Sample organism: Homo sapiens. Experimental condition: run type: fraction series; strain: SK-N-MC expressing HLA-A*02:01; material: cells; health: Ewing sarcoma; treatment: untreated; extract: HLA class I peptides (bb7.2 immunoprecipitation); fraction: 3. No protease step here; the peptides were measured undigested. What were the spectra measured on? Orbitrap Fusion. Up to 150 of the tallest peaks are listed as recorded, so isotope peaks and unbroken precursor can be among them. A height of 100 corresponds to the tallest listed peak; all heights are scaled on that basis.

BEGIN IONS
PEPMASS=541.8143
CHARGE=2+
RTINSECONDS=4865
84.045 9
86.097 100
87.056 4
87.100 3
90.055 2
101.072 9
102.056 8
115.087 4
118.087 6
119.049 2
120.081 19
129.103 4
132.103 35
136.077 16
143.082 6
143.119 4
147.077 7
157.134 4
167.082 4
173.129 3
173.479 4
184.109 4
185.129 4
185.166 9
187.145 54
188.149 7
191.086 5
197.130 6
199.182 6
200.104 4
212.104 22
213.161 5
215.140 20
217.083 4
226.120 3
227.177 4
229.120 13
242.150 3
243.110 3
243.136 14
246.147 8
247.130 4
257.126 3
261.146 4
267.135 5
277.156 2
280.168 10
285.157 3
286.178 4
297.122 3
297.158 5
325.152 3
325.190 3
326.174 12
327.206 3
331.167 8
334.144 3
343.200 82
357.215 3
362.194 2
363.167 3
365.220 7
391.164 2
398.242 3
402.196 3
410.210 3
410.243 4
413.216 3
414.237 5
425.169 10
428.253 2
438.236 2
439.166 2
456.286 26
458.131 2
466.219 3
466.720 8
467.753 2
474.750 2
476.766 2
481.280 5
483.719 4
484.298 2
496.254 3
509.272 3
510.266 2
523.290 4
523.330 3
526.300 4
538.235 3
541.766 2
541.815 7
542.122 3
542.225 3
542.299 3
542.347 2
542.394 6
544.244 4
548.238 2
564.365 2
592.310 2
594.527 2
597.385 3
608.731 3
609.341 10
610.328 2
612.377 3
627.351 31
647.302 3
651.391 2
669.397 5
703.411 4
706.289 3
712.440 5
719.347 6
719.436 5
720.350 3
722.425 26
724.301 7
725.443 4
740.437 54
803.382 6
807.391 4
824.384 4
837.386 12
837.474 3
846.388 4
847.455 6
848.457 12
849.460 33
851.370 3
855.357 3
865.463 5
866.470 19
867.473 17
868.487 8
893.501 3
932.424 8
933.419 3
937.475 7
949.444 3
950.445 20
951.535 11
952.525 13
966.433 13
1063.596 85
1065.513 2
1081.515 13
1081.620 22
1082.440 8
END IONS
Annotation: [(132.103, "y1"), (246.147, "y2"), (343.200, "y3"), (456.286, "y4"), (612.377, "y6"), (669.397, "y7"), (868.487, "y9"), (215.140, "b2"), (286.178, "b3"), (414.237, "b4"), (627.351, "b7"), (740.437, "b8"), (951.535, "b10"), (229.120, "y2-NH3"), (325.190, "y3-H2O"), (326.174, "y3-NH3"), (197.130, "b2-H2O"), (510.266, "b6-H2O"), (609.341, "b7-H2O"), (610.328, "b7-NH3"), (722.425, "b8-H2O"), (187.145, "a2"), (712.440, "a8"), (541.815, "p++"), (157.134, "internal-IA-CO"), (184.109, "internal-PN-CO"), (185.129, "internal-IA"), (185.166, "internal-VL-CO"), (200.104, "internal-AQ"), (212.104, "internal-PN"), (213.161, "internal-VL"), (243.110, "internal-QGG"), (257.126, "internal-AQG"), (327.206, "internal-GGVL"), (84.045, "immonium Q-NH3"), (86.097, "immonium L/I"), (87.056, "immonium N"), (101.072, "immonium Q"), (87.100, "immonium L/I 13C"), (188.149, "a2 13C")]
Candidate sequences:
1) TIAQGGVLPNI (confidence 0.99)
Elemental formula: C48H83N13O15 | Theoretical neutral mass: 1081.6132 Da | Explained intensity: 48% | Bonds covered: 8 of 10 | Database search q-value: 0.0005 | Order not fixed by the main ion series: T1-I2, G6-V7